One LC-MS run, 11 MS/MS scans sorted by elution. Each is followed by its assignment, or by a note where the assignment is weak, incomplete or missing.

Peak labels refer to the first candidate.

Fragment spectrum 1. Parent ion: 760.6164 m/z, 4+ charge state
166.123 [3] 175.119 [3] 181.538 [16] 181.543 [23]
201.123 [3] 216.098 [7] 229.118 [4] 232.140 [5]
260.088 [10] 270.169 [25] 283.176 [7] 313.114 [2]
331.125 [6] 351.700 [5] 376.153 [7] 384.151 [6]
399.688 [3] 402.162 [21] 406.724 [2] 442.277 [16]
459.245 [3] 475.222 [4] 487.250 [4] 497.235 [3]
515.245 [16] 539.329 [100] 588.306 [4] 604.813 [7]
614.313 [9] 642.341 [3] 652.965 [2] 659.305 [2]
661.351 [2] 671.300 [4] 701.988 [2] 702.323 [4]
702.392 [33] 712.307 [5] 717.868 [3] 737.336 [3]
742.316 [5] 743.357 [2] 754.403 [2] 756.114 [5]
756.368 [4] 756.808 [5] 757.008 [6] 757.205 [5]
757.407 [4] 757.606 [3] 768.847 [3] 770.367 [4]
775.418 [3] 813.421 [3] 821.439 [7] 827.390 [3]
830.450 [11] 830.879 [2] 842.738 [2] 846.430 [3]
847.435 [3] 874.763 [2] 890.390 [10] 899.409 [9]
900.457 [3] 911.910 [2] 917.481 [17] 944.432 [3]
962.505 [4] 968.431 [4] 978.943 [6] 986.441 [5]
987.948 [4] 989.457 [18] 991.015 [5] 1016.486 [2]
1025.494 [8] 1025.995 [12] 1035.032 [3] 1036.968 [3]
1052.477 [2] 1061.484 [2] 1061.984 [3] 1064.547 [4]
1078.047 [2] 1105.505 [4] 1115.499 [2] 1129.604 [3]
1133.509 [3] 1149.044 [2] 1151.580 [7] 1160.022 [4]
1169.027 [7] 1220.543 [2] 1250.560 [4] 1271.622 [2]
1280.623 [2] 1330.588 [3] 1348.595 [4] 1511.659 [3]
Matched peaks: y1 175.119; y2 232.140; y4 442.277; y5 539.329; y5^2 270.169; y6 702.392; y6^2 351.700; y7 830.450; y8 917.481; y8^2 459.245; y9 1064.547; y10 1151.580; y11 1280.623; y13^2 770.367; y18^2 1025.494; b3 260.088; b4 331.125; b5 402.162; b6 515.245; b7 614.313; b8 743.357; b9 890.390; b10 989.457; b13 1271.622; b18^2 944.432; b19^2 987.948; b20^2 1061.484; b22^2 1169.027; b23^2 1250.560; y7-17 813.421; y8-17 900.457; y18-18^2 1016.486; b4-18 313.114; b5-18 384.151; b6-18 497.235; b19-18^2 978.943; b20-18^2 1052.477; b22-18^2 1160.022; a6 487.250; precursor-17^4 756.114; int(VE-28) 201.123; int(SQ) 216.098; int(VE) 229.118; int(PGK) 283.176; int(VEM(ox)) 376.153; int(VEM(ox)V) 475.222; int(PGKPMC(cam)) 671.300; precursor-17^4 13C 756.368; y18^2 13C 1025.995; b20^2 13C 1061.984
Sequences that fit:
1. SGDAAIVEM(ox)VPGKPMC(cam)VESFSQYPPLGR via the M+1 peak (confidence 99%)

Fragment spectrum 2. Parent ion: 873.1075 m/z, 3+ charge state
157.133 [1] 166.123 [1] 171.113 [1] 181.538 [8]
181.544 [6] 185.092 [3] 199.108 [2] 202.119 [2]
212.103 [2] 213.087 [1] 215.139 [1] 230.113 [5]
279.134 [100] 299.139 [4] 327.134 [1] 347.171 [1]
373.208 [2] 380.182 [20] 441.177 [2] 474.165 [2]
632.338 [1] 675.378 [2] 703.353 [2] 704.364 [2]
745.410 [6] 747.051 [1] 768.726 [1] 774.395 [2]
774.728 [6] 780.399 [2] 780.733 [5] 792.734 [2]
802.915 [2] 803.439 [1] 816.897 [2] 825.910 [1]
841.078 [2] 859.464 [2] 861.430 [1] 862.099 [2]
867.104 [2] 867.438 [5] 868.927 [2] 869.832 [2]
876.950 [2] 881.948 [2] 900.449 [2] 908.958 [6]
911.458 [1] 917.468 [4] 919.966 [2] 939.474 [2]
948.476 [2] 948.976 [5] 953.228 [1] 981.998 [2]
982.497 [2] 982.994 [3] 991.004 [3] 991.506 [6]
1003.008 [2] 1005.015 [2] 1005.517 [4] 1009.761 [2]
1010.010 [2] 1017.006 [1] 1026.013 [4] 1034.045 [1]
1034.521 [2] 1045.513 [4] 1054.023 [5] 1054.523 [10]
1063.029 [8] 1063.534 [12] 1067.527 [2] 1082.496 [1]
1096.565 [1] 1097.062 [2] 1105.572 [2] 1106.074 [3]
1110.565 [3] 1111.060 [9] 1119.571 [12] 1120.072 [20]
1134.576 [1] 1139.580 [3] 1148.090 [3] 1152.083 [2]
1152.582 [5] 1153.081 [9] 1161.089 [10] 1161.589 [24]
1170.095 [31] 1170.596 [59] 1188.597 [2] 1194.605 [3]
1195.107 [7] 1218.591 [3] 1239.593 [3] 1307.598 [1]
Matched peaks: y2 279.134; y3 380.182; y22^2 1194.605; b2 230.113; b11 1239.593; b16^2 881.948; b17^2 917.468; b18^2 991.004; b19^2 1034.521; b20^2 1063.029; b21^2 1119.571; b22^2 1170.095; b2-18 212.103; b2-17 213.087; b15-17^2 816.897; b17-17^2 908.958; b18-18^2 981.998; b18-17^2 982.497; b19-17^2 1026.013; b20-18^2 1054.023; b20-17^2 1054.523; b21-18^2 1110.565; b21-17^2 1111.060; b22-18^2 1161.089; b22-17^2 1161.589; a2 202.119; precursor-18^3 867.104; precursor-17^3 867.438; int(GI) 171.113; int(TP) 199.108; int(LT) 215.139; b18-17^2 13C 982.994; b18^2 13C 991.506; b20^2 13C 1063.534; b21^2 13C 1120.072; b22^2 13C 1170.596; y22^2 13C 1195.107
Sequences that fit:
1. QTPLTC(cam)SGHTRPVVDLAFSGITPY (confidence 90%)

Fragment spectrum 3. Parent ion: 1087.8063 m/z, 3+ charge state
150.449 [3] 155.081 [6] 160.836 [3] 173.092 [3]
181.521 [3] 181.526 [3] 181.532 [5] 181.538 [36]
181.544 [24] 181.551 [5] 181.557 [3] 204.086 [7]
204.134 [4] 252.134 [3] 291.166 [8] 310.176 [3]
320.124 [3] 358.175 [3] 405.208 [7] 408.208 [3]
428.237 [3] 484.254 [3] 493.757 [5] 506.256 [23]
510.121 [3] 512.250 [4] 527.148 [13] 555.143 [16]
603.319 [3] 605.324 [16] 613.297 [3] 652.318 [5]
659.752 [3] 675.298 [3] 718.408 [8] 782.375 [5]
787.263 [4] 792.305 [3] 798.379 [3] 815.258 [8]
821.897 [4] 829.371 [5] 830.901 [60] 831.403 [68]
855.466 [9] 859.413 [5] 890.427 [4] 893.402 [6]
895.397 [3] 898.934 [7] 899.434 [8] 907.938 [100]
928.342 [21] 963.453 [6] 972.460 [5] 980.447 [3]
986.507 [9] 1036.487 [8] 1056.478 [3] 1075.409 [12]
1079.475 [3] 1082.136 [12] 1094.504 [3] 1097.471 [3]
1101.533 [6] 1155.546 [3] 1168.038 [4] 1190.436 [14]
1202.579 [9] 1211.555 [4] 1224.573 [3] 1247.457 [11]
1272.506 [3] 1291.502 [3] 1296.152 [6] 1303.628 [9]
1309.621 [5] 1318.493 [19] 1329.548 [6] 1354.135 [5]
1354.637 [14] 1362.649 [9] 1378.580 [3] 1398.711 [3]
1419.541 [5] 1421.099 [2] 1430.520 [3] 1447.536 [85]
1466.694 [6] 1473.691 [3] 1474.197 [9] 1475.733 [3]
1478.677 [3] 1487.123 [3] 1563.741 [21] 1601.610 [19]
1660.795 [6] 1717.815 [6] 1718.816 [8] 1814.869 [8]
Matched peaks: y2 204.134; y3 291.166; y4 405.208; y5 506.256; y6 605.324; y7 718.408; y8 855.466; y8^2 428.237; y9 986.507; y9^2 493.757; y10 1101.533; y11 1202.579; y12 1303.628; y12^2 652.318; y13 1466.694; y14 1563.741; y14^2 782.375; y15 1660.795; y15^2 830.901; y16 1717.815; y16^2 859.413; y17 1814.869; y17^2 907.938; y18^2 972.460; y20^2 1036.487; y25^2 1354.135; b4 555.143; b6 815.258; b7 928.342; b8 1075.409; b9 1190.436; b10 1247.457; b11 1318.493; b11^2 659.752; b12 1447.536; b14 1601.610; b22^2 1272.506; b24^2 1378.580; y15-18^2 821.897; y17-18^2 898.934; y17-17^2 899.434; y18-18^2 963.453; b12-17 1430.520; b14-18^2 792.305; a4 527.148; a6 787.263; a12 1419.541; precursor-17^3 1082.136; int(PG) 155.081; int(PGP) 252.134; int(FDG) 320.124; int(PPY) 358.175; int(PGPPY) 512.250; int(PGPPYT) 613.297; int(PPYTTD) 675.298; y15^2 13C 831.403; y25^2 13C 1354.637; y16 13C 1718.816
Sequences that fit:
1. C(cam)C(cam)N(-nh3)HPYLFDGAEPGPPYTTDMHLVTNSGK (confidence 75%)
2. something else (confidence 25%)

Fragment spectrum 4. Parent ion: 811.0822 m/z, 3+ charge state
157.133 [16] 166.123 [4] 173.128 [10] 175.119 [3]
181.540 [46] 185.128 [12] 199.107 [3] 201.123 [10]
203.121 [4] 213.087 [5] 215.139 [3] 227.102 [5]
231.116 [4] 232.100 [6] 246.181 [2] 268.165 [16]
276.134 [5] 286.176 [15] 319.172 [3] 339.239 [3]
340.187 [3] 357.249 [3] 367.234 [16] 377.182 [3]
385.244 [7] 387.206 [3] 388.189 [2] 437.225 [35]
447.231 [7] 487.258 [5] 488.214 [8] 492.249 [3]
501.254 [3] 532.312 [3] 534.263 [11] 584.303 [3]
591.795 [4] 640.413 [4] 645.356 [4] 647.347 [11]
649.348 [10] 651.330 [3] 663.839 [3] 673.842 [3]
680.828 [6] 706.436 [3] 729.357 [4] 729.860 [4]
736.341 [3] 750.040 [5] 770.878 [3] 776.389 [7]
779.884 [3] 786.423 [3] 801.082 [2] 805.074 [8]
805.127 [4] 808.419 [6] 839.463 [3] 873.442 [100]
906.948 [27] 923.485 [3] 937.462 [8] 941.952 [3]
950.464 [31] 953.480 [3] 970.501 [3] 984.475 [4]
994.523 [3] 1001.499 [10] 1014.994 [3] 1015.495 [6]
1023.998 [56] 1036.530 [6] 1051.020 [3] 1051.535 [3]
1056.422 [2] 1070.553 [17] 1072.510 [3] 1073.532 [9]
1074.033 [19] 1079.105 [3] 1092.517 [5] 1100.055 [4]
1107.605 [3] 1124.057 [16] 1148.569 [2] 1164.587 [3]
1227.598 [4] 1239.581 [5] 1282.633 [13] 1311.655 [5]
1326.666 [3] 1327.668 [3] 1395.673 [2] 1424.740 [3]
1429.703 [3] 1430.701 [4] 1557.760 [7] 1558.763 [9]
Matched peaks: y2 246.181; y6 645.356; y7 808.419; y8 937.462; y9 1036.530; y10 1164.587; y11 1311.655; y12 1424.740; y16^2 906.948; y17^2 950.464; y18^2 1023.998; y19^2 1073.532; y20^2 1124.057; b2 185.128; b3 286.176; b4 385.244; b5 532.312; y17-17^2 941.952; y18-18^2 1014.994; b3-18 268.165; b4-18 367.234; a2 157.133; a4 357.249; precursor-18^3 805.074; y18-18^2 13C 1015.495; y19^2 13C 1074.033
Sequences that fit:
1. AITVFSPD(-h2o)GHLFQVEYAQEAVK (confidence 85%)
2. something else (confidence 15%)

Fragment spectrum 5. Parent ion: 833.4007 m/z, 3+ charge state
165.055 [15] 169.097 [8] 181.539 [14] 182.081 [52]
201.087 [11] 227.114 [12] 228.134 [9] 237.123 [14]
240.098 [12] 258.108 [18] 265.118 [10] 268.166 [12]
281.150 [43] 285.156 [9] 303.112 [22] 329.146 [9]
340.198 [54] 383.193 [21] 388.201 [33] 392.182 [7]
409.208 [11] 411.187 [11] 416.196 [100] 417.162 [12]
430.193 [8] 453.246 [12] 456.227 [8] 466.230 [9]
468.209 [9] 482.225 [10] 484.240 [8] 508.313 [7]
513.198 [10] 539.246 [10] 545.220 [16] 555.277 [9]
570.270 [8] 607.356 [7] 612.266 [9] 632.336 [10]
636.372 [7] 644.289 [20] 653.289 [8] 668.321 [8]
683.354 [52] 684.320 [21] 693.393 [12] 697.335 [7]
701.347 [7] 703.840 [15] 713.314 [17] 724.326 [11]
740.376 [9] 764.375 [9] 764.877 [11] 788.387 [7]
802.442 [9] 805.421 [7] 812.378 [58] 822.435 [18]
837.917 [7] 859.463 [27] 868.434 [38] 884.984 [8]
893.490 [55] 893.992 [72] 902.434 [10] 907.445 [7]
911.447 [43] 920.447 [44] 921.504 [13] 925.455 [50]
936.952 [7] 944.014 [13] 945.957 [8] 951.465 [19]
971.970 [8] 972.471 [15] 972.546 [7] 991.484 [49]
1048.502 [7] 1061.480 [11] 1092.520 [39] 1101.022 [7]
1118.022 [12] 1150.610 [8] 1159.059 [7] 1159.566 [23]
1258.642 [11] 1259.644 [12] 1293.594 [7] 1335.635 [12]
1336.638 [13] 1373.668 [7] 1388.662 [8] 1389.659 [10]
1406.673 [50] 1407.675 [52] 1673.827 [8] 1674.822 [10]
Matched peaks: y1 182.081; y2 281.150; y3 409.208; y10 1092.520; b3 228.134; b4 285.156; b5 416.196; b7 570.270; b8 683.354; b9 740.376; b10 868.434; b11 925.455; b15 1335.635; b16 1406.673; b19 1673.827; y3-17 392.182; b11-18 907.445; b16-18 1388.662; a5 388.201; int(PGL) 268.166; int(GGGM) 303.112; int(AEQ) 329.146; int(PAVD) 383.193; int(PPTD) 411.187; int(DTAE) 417.162; int(TAEQ) 430.193; int(PGLGQ) 453.246; int(PPTDA) 482.225; int(PAVDT) 484.240; int(PAVDTA) 555.277; b15 13C 1336.638; b16-18 13C 1389.659; b16 13C 1407.675; b19 13C 1674.822
Sequences that fit:
1. LGGGMPGLGQGPPTDAPAVDTAEQVY (confidence 99%)

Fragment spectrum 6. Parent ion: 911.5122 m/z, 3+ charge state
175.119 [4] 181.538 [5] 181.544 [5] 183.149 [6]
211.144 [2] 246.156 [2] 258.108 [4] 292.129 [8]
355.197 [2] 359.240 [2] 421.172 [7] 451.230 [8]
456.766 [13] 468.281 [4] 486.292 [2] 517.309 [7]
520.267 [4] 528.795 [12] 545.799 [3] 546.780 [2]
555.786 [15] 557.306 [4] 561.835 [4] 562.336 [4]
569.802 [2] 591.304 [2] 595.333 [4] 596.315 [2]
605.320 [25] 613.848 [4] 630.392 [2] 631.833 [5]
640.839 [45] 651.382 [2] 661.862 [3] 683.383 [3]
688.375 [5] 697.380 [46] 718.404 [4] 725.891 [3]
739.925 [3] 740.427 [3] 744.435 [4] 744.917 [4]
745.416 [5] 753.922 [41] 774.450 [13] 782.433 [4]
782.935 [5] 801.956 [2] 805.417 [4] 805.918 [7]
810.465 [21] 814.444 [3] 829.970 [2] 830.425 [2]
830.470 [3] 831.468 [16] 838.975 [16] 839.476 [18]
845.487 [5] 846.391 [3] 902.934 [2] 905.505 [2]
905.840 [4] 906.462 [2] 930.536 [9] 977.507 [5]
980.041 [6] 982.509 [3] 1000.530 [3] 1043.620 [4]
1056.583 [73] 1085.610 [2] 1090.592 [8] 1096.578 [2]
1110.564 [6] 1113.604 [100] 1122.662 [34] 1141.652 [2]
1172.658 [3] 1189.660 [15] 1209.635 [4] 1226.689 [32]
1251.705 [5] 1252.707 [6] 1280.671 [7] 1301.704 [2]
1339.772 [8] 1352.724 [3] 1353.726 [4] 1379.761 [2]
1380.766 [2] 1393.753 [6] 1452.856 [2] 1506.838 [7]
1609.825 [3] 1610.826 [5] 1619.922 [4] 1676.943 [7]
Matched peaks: y1 175.119; y3 451.230; y6 774.450; y7 845.487; y9 1056.583; y9^2 528.795; y10 1113.604; y10^2 557.306; y11 1226.689; y11^2 613.848; y12 1339.772; y13 1452.856; b11 982.509; b12^2 520.267; b13 1110.564; b13^2 555.786; b14 1209.635; b14^2 605.320; b15 1280.671; b15^2 640.839; b16 1393.753; b16^2 697.380; b17 1506.838; b17^2 753.922; b18 1619.922; b18^2 810.465; b19 1676.943; b19^2 838.975; b22^2 980.041; b25^2 1141.652; y10-17 1096.578; b13-18^2 546.780; b14-18^2 596.315; b15-18^2 631.833; b16-18^2 688.375; b17-18^2 744.917; b17-17^2 745.416; b18-17^2 801.956; b19-18^2 829.970; b19-17^2 830.470; precursor-18^3 905.505; precursor-17^3 905.840; int(PL-28) 183.149; int(PL) 211.144; b19^2 13C 839.476
Sequences that fit:
1. ATGNARPTGGVGAVALLIGPNAPLIFER (confidence 90%)

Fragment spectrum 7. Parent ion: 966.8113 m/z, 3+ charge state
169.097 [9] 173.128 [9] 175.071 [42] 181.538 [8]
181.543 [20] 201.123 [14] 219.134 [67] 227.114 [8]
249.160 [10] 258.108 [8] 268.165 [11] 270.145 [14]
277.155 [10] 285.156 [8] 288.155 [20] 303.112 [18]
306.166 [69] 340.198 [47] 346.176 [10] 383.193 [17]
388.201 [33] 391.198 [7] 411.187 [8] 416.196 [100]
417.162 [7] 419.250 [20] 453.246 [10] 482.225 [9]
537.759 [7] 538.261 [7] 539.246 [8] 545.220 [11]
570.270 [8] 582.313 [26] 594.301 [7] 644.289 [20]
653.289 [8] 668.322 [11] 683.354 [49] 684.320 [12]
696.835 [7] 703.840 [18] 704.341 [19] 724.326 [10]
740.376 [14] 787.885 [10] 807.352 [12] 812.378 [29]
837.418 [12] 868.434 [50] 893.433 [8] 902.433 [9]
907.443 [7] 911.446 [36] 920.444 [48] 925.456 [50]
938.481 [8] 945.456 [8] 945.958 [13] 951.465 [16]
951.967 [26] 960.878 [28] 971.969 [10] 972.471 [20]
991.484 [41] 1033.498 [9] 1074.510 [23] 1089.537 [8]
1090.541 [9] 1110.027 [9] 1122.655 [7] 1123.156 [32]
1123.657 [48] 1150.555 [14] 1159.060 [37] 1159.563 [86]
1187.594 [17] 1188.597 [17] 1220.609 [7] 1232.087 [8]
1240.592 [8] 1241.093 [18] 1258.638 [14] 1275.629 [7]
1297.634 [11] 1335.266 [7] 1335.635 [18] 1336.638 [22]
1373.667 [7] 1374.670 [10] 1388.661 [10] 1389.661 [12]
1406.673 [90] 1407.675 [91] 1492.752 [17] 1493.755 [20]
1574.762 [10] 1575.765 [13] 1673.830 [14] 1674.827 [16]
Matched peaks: y2 219.134; y3 306.166; y4 419.250; y5 582.313; y8 938.481; y14 1492.752; b4 285.156; b5 416.196; b7 570.270; b8 683.354; b9 740.376; b10 868.434; b11 925.456; b14 1220.609; b15 1335.635; b16 1406.673; b18 1574.762; b19 1673.830; y2-18 201.123; y3-18 288.155; b11-18 907.443; b16-18 1388.661; a5 388.201; int(PGL) 268.165; int(GGGM) 303.112; int(PAVD) 383.193; int(QVY) 391.198; int(PPTD) 411.187; int(DTAE) 417.162; int(PGLGQ) 453.246; int(PPTDA) 482.225; b15 13C 1336.638; b16-18 13C 1389.661; b16 13C 1407.675; y14 13C 1493.755; b18 13C 1575.765; b19 13C 1674.827
Sequences that fit:
1. LGGGMPGLGQGPPTDAPAVDTAEQVYISSL (confidence 99%)

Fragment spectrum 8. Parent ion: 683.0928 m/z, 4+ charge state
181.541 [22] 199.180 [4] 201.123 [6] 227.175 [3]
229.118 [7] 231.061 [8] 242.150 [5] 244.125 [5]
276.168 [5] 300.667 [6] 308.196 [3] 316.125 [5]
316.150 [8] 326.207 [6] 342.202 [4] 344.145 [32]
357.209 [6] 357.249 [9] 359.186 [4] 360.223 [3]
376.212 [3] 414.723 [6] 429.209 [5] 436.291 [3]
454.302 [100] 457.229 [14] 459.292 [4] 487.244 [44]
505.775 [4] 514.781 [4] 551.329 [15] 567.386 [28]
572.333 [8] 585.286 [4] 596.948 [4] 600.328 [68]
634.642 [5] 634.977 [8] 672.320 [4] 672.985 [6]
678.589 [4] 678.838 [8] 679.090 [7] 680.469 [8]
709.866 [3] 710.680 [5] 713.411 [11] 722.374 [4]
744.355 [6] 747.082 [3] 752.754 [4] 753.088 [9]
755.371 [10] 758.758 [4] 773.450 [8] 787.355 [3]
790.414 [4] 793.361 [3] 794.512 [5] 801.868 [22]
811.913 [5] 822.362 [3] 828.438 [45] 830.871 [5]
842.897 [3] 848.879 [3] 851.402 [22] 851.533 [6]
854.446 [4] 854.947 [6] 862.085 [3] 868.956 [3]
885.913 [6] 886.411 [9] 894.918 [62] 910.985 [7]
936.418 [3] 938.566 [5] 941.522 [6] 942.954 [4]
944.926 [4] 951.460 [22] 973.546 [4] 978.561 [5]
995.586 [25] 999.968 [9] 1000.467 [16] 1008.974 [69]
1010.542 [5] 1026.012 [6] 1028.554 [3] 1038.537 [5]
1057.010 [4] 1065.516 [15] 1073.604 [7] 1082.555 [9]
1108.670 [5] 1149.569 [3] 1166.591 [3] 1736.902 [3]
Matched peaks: y3 360.223; y4 459.292; y7 773.450; y13^2 744.355; y14^2 801.868; y15^2 851.402; y16^2 894.918; y17^2 951.460; y18^2 1008.974; y19^2 1065.516; b3 359.186; b4 487.244; b4^2 244.125; b5 600.328; b5^2 300.667; b6 713.411; b6^2 357.209; b7 828.438; b7^2 414.723; b8 941.522; b9 1028.554; b9^2 514.781; b15^2 848.879; y14-17^2 793.361; y15-17^2 842.897; y16-18^2 885.913; y16-17^2 886.411; y17-17^2 942.954; y18-18^2 999.968; y18-17^2 1000.467; y19-17^2 1057.010; b9-18 1010.542; b9-18^2 505.775; a5 572.333; precursor-18^4 678.589; precursor-17^4 678.838; int(LL-28) 199.180; int(LS) 201.123; int(LL) 227.175; int(LD) 229.118; int(QL) 242.150; int(DLS) 316.150; int(LLD) 342.202; precursor-17^4 13C 679.090
Sequences that fit:
1. RMAQLLDLSVDESEAFLSNLVVNK + a calcium ion in place of two protons (+37.947 Da) (site open) (confidence 90%)

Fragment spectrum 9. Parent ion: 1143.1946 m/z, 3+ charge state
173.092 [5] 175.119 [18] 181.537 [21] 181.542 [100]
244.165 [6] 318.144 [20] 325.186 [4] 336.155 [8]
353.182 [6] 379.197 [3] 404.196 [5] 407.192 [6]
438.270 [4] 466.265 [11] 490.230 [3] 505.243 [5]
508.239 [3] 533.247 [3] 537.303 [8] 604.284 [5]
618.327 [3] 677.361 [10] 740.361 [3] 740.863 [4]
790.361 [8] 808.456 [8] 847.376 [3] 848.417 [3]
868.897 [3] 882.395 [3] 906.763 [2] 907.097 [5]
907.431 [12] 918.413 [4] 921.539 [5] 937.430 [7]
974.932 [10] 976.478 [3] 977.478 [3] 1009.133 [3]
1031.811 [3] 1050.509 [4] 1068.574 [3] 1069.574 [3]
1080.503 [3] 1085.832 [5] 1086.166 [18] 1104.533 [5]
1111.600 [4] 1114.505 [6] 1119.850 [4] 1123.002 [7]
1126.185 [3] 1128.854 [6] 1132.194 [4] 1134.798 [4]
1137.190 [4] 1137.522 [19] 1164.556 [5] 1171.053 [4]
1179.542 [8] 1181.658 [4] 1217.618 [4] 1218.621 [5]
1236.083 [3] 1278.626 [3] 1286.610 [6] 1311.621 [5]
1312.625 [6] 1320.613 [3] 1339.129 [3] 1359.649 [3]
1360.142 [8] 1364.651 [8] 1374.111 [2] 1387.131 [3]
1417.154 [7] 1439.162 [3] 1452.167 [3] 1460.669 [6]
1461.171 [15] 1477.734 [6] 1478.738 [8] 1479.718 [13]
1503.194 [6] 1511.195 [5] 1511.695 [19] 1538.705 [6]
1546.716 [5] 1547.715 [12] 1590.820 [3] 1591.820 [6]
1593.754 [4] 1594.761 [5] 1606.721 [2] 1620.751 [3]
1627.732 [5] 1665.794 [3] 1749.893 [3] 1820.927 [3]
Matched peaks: y1 175.119; y4 533.247; y5 604.284; y6 790.361; y7 937.430; y8 1050.509; y9 1164.556; y10 1311.621; y12 1479.718; y12^2 740.361; y13 1593.754; y23^2 1359.649; y24^2 1417.154; y25^2 1460.669; y26^2 1511.195; y27^2 1546.716; y28^3 1085.832; b2 173.092; b3 336.155; b4 407.192; b5 508.239; y11-18 1364.651; y25-17^2 1452.167; b3-18 318.144; b5-18 490.230; a4 379.197; precursor-18^3 1137.190; precursor-17^3 1137.522; y12^2 13C 740.863; y28^3 13C 1086.166; y10 13C 1312.625; y23^2 13C 1360.142; y25^2 13C 1461.171; y13 13C 1594.761
Sequences that fit:
1. ATYATSDFTLLELNNAANPAFNLFWAGWDR + a calcium ion in place of two protons (+37.947 Da) (site open) (confidence 90%)

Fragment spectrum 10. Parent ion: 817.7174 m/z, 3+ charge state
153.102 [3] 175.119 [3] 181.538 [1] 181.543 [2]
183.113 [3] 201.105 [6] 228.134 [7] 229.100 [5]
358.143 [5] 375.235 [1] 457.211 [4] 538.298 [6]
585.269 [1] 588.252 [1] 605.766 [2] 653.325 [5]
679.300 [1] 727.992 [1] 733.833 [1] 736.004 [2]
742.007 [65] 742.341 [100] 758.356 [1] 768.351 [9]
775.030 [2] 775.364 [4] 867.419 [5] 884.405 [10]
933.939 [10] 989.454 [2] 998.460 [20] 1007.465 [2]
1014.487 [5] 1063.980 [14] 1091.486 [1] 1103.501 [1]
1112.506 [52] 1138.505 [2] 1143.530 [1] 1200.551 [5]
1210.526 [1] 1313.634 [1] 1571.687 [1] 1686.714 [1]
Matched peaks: -
Sequences that fit: unassigned

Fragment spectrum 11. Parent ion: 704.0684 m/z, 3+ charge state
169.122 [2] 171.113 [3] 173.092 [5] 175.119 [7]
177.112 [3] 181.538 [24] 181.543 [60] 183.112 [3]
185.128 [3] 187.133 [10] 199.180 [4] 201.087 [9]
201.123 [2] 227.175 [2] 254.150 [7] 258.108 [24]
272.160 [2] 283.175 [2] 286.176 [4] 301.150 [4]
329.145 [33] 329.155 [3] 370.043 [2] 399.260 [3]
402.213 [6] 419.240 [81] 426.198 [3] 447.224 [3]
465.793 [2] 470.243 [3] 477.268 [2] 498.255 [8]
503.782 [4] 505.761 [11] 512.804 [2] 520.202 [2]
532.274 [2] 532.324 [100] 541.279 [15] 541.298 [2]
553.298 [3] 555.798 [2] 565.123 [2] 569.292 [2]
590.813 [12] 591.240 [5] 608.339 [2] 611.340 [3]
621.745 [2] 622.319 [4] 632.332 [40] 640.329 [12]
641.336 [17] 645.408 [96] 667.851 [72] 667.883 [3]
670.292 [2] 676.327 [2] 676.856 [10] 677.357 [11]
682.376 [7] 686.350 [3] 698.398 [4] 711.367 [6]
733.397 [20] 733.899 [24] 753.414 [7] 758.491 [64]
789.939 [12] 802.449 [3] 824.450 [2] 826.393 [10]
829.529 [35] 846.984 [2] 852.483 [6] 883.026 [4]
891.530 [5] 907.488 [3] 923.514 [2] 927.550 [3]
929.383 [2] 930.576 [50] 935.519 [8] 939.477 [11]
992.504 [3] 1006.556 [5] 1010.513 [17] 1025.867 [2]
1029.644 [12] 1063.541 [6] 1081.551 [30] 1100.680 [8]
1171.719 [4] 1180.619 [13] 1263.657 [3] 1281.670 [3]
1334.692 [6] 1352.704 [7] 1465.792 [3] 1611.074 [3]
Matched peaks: y1 175.119; y3 419.240; y4 532.324; y5 645.408; y6 758.491; y7 829.529; y8 930.576; y8^2 465.793; y9 1029.644; y10 1100.680; y11 1171.719; y17^2 891.530; b3 258.108; b4 329.145; b5 426.198; b7 640.329; b8 711.367; b9 826.393; b10 939.477; b11 1010.513; b12 1081.551; b13 1180.619; b14 1281.670; b15 1352.704; b16 1465.792; y3-17 402.213; b7-18 622.319; b11-18 992.504; b12-18 1063.541; b14-18 1263.657; b15-18 1334.692; a4 301.150; precursor-17^3 698.398; int(AV) 171.113; int(TA) 173.092; int(VT-18) 183.112; int(LA) 185.128; int(LL-28) 199.180; int(EA) 201.087; int(VT) 201.123; int(LL) 227.175; int(AVT-18) 254.150; int(AVT) 272.160; int(TLA) 286.176; int(TALL) 399.260; int(PTLAD) 498.255; int(PTLADL) 611.340
Sequences that fit:
1. AGEAPTLADLAAVTALLLPFR (confidence 99%)

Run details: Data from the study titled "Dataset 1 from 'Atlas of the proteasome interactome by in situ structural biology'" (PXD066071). Sample organism: Homo sapiens. In situ photo-crosslinking (SDA, UV) of HCT116 cells with a tagged proteasome subunit, followed by pull-down and crosslinking mass spectrometry to map proteasome interactions. These runs are size-exclusion fractions of enriched crosslinked peptides from the 26S proteasome, measured with a BoxCar method. Cells crosslinked with SDA and UV, streptavidin pull-down, TEV elution, digestion; peptides fractionated by size exclusion (Superdex 30) then SCX; Orbitrap Eclipse, BoxCar acquisition, optional FAIMS. The sample: treatment: in situ SDA crosslinking with UV; fraction: SEC fraction 5. Enzymatic digestion was performed using trypsin. Data acquired on Orbitrap Eclipse.